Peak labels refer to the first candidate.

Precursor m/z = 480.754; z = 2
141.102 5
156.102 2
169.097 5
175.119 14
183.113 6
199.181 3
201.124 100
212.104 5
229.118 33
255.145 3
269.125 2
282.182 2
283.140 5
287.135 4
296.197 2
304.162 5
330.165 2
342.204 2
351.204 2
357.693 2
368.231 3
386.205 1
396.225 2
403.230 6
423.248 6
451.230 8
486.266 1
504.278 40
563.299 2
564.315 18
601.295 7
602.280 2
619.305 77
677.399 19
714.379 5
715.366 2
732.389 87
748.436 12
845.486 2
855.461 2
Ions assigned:
- y1, 175.119
- y2, 304.162
- y3, 403.230
- y4, 504.278
- y5, 619.305
- y6, 732.389
- b2, 229.118
- b3, 342.204
- y2-NH3, 287.135
- y3-NH3, 386.205
- y4-H2O, 486.266
- y5-H2O, 601.295
- y5-NH3, 602.280
- y6-H2O, 714.379
- y6-NH3, 715.366
- y6-H2O^2, 357.693
- a2, 201.124
- internal LDT, 330.165
Candidates, best first:
- DLLDTVER [99%]
Mods: none
Formula: C40H69N11O16
Calculated mass: 959.4924 Da
Explained intensity: 77%
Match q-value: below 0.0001
Measured neutral mass: 959.493 Da
Probably co-isolated: GGPALLFER/2 at m/z 480.27, with b3 212.104, b4 283.140, b5 396.225, y3 451.230, y4 564.315, y5 677.399, y6 748.436, y7 845.486

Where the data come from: The specimen is from Moorella thermoacetica ATCC 39073. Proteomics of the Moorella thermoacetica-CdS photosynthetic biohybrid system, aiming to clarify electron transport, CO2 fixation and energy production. Conditions of this sample: strain: ATCC 39073. Proteolysis: trypsin. Mass spectrometer Orbitrap Fusion Lumos, fragmentation HCD.